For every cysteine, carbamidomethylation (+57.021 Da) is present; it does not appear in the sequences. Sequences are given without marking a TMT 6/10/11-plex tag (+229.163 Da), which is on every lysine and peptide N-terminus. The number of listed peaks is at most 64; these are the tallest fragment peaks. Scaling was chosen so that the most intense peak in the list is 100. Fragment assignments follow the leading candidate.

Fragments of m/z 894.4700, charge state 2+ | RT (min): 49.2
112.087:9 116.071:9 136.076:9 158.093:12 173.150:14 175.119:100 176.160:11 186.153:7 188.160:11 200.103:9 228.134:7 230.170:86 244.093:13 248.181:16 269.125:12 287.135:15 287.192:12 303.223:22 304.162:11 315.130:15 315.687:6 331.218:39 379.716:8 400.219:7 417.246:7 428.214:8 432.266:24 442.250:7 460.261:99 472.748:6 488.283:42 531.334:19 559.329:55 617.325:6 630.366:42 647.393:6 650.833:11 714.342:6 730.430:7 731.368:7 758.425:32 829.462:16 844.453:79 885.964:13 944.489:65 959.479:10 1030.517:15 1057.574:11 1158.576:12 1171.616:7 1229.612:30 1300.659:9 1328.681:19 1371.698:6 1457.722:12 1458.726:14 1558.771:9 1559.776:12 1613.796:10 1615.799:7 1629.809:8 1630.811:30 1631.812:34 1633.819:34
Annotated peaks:
175.119  y1 +R
304.162  y2 +E
417.246  y3 +I
488.283  y4 +A
617.325  y5 +E
731.368  y6 +N
844.453  y7 +L
959.479  y8 +D
1030.517  y9 +A
1158.576  y10 +Q
1229.612  y11 +A
1328.681  y12 +V
1457.722  y13 +E
331.218  b1 +T
460.261  b2 +E
559.329  b3 +V
630.366  b4 +A
758.425  b5 +Q
829.462  b6 +A
944.489  b7 +D
1057.574  b8 +L
1171.616  b9 +N
1300.659  b10 +E
1371.698  b11 +A
158.093  y1-NH3
287.135  y2-NH3
400.219  y3-NH3
714.342  y6-NH3
442.250  b2-H2O
303.223  a1
432.266  a2
531.334  a3
730.430  a5
885.964  precursor-NH3^2
200.103  internal AQ
228.134  internal LN
244.093  internal NE
315.130  internal QAD
428.214  internal EVAQ
112.087  imm(R-NH3)
230.170  cleaved tag
1458.726  y13 iso1
Top candidate: TEVAQADLNEAIER
ID confidence: 99%
Other possibilities: none
Modified residues: only the fixed ones
Molecular formula: C72[13C]4H127N20[15N]O28
Monoisotopic mass: 1786.9264 Da
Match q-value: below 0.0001

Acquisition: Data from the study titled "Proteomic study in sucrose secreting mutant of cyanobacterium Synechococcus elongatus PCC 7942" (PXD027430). Species sampled: Synechococcus elongatus PCC 7942 = FACHB-805. Sample conditions: strain: PCC 7942. Protease for the digest: trypsin. Which instrument? Q Exactive HF.